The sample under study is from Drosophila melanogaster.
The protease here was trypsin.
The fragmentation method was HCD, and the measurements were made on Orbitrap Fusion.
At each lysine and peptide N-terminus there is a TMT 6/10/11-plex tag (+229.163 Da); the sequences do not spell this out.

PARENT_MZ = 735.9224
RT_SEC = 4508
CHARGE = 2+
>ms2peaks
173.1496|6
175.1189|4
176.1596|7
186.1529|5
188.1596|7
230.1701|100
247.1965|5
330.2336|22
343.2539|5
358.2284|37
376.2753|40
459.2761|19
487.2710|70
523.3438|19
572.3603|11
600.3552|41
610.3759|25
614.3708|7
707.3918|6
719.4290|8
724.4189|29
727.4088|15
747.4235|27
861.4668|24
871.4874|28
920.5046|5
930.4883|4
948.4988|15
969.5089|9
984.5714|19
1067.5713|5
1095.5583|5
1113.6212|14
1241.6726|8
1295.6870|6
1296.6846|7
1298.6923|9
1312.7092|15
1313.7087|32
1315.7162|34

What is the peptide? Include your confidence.
#1 QELFNSFK (firm)

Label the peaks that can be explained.
whole tag: 230.1701
b2: 487.2710
b3: 600.3552
y1: 376.2753
b1: 358.2284
y4: 724.4189
y5: 871.4874
b4: 747.4235
y3: 610.3759
b5: 861.4668
a1: 330.2336
a2: 459.2761
y2: 523.3438
y6: 984.5714
b6: 948.4988
parent-NH3^2: 727.4088
y7: 1113.6212
a3: 572.3603
a4: 719.4290
y4-NH3: 707.3918
a6: 920.5046
b7: 1095.5583
a7: 1067.5713
b6-H2O: 930.4883

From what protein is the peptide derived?
Epoxide hydrolase (Jheh3, A0A023SGM0), residues 119 to 126.